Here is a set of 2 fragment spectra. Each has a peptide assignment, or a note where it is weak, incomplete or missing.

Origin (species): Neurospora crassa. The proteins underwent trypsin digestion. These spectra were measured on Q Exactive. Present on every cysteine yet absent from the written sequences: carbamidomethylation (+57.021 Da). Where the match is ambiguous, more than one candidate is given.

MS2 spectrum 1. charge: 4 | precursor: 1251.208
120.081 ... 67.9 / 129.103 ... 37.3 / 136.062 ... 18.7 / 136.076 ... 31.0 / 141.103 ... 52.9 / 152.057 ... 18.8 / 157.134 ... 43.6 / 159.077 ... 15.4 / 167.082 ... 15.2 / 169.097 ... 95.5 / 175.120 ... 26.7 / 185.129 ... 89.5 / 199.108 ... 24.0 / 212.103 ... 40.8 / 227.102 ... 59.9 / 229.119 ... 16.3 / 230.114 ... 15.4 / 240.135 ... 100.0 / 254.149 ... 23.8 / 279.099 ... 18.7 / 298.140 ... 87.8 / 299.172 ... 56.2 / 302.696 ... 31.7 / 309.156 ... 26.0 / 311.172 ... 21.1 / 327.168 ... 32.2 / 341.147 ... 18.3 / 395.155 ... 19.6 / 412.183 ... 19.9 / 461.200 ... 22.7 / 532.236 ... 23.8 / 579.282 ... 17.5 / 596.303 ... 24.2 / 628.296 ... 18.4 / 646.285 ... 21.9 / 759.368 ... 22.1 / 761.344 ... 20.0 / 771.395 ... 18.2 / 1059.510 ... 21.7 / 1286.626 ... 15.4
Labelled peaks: no ion series assigned
Proposed peptides: no reliable match

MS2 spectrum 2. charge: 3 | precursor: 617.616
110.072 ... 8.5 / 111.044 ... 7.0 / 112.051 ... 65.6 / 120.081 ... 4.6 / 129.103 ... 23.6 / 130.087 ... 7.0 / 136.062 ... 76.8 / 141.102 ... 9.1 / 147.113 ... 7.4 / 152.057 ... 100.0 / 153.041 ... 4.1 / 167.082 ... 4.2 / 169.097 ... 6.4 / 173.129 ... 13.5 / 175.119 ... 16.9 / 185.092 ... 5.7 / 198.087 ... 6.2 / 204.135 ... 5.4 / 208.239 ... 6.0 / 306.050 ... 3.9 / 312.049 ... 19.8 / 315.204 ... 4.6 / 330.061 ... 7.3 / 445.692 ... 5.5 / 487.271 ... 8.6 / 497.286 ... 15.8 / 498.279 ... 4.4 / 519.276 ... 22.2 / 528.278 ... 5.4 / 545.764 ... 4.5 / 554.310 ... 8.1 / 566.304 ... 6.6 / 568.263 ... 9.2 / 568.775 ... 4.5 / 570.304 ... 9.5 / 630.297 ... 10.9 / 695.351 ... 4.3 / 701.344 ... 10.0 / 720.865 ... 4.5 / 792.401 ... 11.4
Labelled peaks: no ion series assigned
Proposed peptides: no peptide assigned